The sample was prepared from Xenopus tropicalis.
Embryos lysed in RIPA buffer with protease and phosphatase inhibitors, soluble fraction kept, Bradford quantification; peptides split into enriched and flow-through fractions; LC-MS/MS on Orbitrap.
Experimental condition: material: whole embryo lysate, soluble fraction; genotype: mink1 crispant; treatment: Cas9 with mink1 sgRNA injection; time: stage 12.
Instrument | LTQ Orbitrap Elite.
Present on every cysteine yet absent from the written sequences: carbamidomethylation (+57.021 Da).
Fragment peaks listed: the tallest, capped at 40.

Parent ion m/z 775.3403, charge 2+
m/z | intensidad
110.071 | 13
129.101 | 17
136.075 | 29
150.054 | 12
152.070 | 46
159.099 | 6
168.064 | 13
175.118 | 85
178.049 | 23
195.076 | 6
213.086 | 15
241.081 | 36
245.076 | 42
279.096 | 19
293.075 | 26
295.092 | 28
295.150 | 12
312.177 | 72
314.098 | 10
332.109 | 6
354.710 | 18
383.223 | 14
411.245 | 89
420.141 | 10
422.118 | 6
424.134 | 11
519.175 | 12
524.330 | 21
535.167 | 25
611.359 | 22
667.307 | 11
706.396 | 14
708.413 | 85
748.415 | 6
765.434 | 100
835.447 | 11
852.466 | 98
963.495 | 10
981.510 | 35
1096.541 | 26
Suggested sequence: PEY(+79.97)DEAGPSIVHR
How sure: 0.99
Close rivals: none in contention
Formula: C64H97N18O25P | Intensity explained: 53% | Cleavages seen: 7 of 12 | Neutral mass: 1548.666 Da | Order taken from the database: P1-A6
Identified fragments: 175.118: y1, 312.177: y2, 411.245: y3, 524.330: y4, 611.359: y5, 708.413: y6, 354.710: y6²⁺, 765.434: y7, 383.223: y7²⁺, 295.150: y2-NH3, 748.415: y7-NH3, 245.076: int DE, 110.071: immonium H, 136.075: immonium Y